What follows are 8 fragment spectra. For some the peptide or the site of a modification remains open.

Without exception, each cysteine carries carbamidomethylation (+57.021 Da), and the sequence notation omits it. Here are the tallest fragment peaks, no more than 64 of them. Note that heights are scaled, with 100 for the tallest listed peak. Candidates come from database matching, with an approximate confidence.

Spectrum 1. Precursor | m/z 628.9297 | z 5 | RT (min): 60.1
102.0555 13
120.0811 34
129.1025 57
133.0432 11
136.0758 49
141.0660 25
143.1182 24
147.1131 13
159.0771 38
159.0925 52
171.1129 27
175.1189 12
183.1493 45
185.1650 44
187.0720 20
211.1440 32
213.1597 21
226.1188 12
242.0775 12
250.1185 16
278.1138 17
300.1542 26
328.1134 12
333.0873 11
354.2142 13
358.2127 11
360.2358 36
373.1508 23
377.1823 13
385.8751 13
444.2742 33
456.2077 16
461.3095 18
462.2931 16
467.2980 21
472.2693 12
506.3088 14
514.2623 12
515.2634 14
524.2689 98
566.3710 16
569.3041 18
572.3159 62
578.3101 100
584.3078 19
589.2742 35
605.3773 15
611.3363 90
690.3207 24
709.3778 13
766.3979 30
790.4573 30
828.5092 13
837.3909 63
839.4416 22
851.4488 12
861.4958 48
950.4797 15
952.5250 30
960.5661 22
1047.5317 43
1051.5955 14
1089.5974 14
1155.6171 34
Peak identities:
y1: 147.1131
y3: 360.2358
y4^3: 159.0925
y5: 572.3159
y7: 828.5092
y8^2: 472.2693
y10: 1155.6171
y10^2: 578.3101
y10^3: 385.8751
y12^2: 709.3778
y13^2: 766.3979
y15^2: 851.4488
b2: 187.0720
b3: 373.1508
b8: 839.4416
b9: 952.5250
b10: 1051.5955
y1-H2O: 129.1025
y10-H2O^2: 569.3041
a2: 159.0771
internal PGA: 226.1188
internal PDD: 328.1134
internal DCG: 333.0873
internal KPGA: 354.2142
internal NYV: 377.1823
internal PDDK: 456.2077
internal PDDKK: 584.3078
immonium E: 102.0555
immonium C(cam): 133.0432
immonium Y: 136.0758
Best hit: GEWIKPGAIVIDCGINYVPDDKKPN[Deamidated]GRK
Certainty: 99%
PTMs: deamidation on N25; Backbone bonds with an ion: 15 of 27; Organism: Homo sapiens; Neutral mass: 3139.612 Da

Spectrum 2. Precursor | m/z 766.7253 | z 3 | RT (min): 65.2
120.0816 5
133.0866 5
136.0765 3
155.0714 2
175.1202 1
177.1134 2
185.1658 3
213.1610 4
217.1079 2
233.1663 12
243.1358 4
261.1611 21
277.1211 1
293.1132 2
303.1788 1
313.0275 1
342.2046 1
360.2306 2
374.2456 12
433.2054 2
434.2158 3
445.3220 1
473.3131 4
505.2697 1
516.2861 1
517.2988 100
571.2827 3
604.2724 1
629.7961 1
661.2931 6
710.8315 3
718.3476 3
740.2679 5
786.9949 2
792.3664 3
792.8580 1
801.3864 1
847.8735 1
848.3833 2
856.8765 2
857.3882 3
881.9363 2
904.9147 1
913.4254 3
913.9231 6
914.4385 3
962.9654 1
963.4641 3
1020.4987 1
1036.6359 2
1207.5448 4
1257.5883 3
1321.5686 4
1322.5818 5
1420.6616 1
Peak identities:
y1: 175.1202
y2: 303.1788
y3: 434.2158
y4: 571.2827
y5: 718.3476
y10: 1207.5448
y10^2: 604.2724
y11: 1321.5686
y11^2: 661.2931
y12: 1420.6616
y12^2: 710.8315
y13^2: 792.3664
y14^2: 856.8765
y15^2: 913.4254
y16^2: 962.9654
b2: 261.1611
b3: 374.2456
b4: 473.3131
y6-CH4SO: 801.3864
y11-CH4SO: 1257.5883
y14-H2O^2: 847.8735
y15-NH3^2: 904.9147
a2: 233.1663
a4: 445.3220
internal VIE: 342.2046
internal FLV: 360.2306
internal VIEY: 505.2697
immonium F: 120.0816
immonium Y: 136.0765
y15^2 isotope: 913.9231
y11 isotope: 1322.5818
Best hit: LFLVIEYVNGGDLM[Oxidation]FHMQR
Certainty: 99%
PTMs: oxidation on M14; Backbone bonds with an ion: 13 of 18; Organism: Homo sapiens; Neutral mass: 2297.154 Da

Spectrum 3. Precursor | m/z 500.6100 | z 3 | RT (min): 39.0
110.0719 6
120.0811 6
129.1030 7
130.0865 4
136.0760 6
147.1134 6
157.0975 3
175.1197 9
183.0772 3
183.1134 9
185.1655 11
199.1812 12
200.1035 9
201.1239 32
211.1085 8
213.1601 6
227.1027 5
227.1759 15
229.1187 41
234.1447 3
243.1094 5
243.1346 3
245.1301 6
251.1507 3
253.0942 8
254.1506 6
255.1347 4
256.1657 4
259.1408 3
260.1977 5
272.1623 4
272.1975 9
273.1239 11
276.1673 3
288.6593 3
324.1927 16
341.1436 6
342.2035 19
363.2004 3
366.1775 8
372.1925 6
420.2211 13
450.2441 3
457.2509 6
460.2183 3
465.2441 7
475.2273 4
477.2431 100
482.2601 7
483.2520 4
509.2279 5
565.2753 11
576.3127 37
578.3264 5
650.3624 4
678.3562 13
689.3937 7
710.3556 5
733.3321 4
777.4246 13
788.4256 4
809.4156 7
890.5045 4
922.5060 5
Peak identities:
y1: 175.1197
y2: 276.1673
y3: 363.2004
y4: 420.2211
y5: 477.2431
y6: 576.3127
y6^2: 288.6593
y7: 689.3937
y2-NH3: 259.1408
y5-NH3: 460.2183
internal EIV-H2O: 324.1927
internal EIV: 342.2035
Best hit: [Carbamyl]-GQIQEIVLVGGSTR
Certainty: 90%
PTMs: carbamylation on the N-terminus; Backbone bonds with an ion: 7 of 13; Organism: Homo sapiens; Neutral mass: 1498.808 Da

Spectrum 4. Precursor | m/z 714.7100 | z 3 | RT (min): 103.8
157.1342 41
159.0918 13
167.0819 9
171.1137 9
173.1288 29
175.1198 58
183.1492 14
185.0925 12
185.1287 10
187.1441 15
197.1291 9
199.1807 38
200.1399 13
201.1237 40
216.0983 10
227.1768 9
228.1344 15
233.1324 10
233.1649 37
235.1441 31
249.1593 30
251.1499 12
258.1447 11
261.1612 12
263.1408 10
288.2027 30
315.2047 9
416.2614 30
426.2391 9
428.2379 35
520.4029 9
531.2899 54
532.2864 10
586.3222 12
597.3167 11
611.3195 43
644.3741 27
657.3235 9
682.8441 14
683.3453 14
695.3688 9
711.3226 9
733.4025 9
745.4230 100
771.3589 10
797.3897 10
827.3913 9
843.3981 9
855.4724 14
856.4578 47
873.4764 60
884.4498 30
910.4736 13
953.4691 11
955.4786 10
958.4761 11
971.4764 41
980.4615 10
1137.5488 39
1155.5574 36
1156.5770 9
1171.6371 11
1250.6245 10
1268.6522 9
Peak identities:
y1: 175.1198
y2: 288.2027
y3: 416.2614
y4: 531.2899
y5: 644.3741
y6: 745.4230
y7: 873.4764
b2: 261.1612
b5: 657.3235
b7: 771.3589
b8: 884.4498
b9: 971.4764
b11: 1155.5574
b12: 1268.6522
y7-H2O: 855.4724
y7-NH3: 856.4578
y7-H2O^2: 428.2379
b9-H2O: 953.4691
b11-H2O: 1137.5488
b12-H2O: 1250.6245
a2: 233.1649
internal SP-H2O: 167.0819
internal GL: 171.1137
internal LS-CO: 173.1288
internal SP: 185.0925
internal LS: 201.1237
internal GGL: 228.1344
internal GLS: 258.1447
internal PSIQ: 426.2391
Best hit: IFCVHGGLSPSIQTLDQIR at M+1
Certainty: 90%
PTMs: only the fixed ones; Backbone bonds with an ion: 13 of 18; Organism: Homo sapiens; Neutral mass: 2141.108 Da (M+1 peak)

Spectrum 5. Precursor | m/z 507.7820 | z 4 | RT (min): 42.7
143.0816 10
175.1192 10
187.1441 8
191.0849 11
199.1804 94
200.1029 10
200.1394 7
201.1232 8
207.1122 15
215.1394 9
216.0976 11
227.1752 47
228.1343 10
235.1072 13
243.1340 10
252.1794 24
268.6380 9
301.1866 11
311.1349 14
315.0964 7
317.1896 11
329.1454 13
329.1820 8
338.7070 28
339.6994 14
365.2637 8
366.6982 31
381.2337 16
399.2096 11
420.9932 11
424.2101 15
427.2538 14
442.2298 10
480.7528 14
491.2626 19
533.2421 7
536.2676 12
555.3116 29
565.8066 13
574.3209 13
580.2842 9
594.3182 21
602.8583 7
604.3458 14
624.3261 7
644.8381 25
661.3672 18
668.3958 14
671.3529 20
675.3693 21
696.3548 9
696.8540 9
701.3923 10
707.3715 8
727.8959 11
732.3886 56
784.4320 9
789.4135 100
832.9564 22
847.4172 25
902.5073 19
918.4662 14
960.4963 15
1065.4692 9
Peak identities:
y1: 175.1192
y3: 399.2096
y4: 536.2676
y4^2: 268.6380
y6: 732.3886
y6^2: 366.6982
y7: 847.4172
y7^2: 424.2101
y8: 960.4963
y8^2: 480.7528
y10^2: 565.8066
y11^2: 594.3182
y12^2: 644.8381
b2: 227.1752
b4: 427.2538
b5: 555.3116
b6: 668.3958
y13-H2O^2: 671.3529
y14-H2O^2: 727.8959
a2: 199.1804
internal AQ: 200.1029
internal LE-CO: 215.1394
internal TGG: 216.0976
internal GGI: 228.1343
internal LE: 243.1340
internal EAQ-H2O: 311.1349
internal EAQ: 329.1454
internal TGGI: 329.1820
internal LEAQ: 442.2298
Best hit: LLEAQIATGGIIDPVHSHR at M+1
Certainty: 90%
PTMs: none; Backbone bonds with an ion: 13 of 18; Neutral mass: 2027.099 Da (M+1 peak)

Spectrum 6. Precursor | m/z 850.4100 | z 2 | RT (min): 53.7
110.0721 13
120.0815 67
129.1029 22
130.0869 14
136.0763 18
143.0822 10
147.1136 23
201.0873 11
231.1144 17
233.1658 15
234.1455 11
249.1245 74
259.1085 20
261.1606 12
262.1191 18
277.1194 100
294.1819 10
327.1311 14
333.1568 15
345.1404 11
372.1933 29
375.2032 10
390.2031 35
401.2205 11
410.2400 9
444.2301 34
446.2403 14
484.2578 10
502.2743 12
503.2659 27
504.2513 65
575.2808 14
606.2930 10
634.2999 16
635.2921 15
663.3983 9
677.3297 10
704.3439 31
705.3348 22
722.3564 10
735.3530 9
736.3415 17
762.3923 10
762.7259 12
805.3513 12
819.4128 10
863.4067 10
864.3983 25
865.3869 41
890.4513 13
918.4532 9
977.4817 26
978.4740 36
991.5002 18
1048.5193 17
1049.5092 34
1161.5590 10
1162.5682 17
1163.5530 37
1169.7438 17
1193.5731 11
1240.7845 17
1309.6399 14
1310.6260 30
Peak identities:
y1: 147.1136
y4: 503.2659
y5: 634.2999
y6: 735.3530
y7: 864.3983
y8: 977.4817
y9: 1048.5193
y10: 1163.5530
y11: 1310.6260
b2: 277.1194
b3: 390.2031
y1-H2O: 129.1029
y1-NH3: 130.0869
b2-H2O: 259.1085
b3-H2O: 372.1933
a2: 249.1245
internal FL-CO: 233.1658
internal FL: 261.1606
immonium F: 120.0815
Best hit: EFLFN[Deamidated]AIETMPCVK
Certainty: 80%
Next best: EFLFNAIETMPCVK at M+1 20%
The 1 Da shift has two readings: isotope or deamidation.
Organism: Homo sapiens; Neutral mass: 1698.805 Da

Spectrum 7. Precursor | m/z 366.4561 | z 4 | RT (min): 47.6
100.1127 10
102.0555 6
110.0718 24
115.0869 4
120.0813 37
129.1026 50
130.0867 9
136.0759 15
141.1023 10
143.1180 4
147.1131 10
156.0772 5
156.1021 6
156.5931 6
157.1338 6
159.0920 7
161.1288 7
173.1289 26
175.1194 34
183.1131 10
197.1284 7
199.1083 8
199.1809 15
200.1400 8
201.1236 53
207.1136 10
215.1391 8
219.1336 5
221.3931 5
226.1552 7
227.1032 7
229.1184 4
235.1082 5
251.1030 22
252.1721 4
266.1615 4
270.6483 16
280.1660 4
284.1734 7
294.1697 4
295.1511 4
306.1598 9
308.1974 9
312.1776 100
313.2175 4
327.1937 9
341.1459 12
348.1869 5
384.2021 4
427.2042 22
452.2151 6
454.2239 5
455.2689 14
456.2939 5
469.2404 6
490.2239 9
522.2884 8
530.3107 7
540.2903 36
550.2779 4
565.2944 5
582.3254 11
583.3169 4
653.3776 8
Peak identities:
y1: 175.1194
y2: 312.1776
y2^2: 156.5931
y3: 427.2042
y4: 540.2903
y4^2: 270.6483
y5: 653.3776
y5^2: 327.1937
y7^3: 294.1697
b2: 229.1184
b5: 583.3169
y2-NH3: 295.1511
y4-H2O: 522.2884
b5-H2O: 565.2944
a2: 201.1236
internal PE-CO: 199.1083
internal KP: 226.1552
internal PE: 227.1032
internal PEN: 341.1459
internal KPEN: 469.2404
immonium E: 102.0555
immonium H: 110.0718
Best hit: DLKPENLILDHR
Certainty: 99%
PTMs: none; Backbone bonds with an ion: 7 of 11; Organism: Homo sapiens; Neutral mass: 1461.795 Da

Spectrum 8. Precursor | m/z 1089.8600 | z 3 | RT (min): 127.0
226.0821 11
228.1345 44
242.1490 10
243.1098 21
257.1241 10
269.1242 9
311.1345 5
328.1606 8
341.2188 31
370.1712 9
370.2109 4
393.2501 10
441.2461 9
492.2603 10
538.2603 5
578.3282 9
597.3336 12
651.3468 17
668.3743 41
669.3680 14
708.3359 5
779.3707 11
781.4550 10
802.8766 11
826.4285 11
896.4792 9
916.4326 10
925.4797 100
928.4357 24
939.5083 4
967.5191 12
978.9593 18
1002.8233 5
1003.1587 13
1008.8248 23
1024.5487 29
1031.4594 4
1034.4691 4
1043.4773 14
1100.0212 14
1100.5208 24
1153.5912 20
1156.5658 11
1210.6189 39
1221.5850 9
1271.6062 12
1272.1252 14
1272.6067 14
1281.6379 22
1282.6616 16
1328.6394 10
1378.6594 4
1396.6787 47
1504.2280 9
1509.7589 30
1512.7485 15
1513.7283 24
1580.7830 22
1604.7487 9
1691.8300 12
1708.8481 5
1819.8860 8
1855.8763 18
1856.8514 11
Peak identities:
y4: 492.2603
y6: 708.3359
y7: 779.3707
y8: 916.4326
y9: 1031.4594
y17: 1855.8763
y17^2: 928.4357
y18^2: 978.9593
y19^2: 1043.4773
y20^2: 1100.0212
y21^2: 1156.5658
y23^2: 1271.6062
y28^2: 1512.7485
y28^3: 1008.8248
b2: 243.1098
y19-H2O^2: 1034.4691
y28-NH3^2: 1504.2280
b2-NH3: 226.0821
internal PGN: 269.1242
internal AQQ: 328.1606
internal PGNT: 370.1712
y20^2 isotope: 1100.5208
Best hit: NQPGNTLTEILETPATAQQEVDHATDMVSR at M+1
Certainty: 90%
PTMs: none; Backbone bonds with an ion: 12 of 29; Organism: Homo sapiens; Neutral mass: 3266.558 Da (M+1 peak)

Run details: Sample from Homo sapiens. Cleaved with trypsin. Ion dissociation was performed by HCD.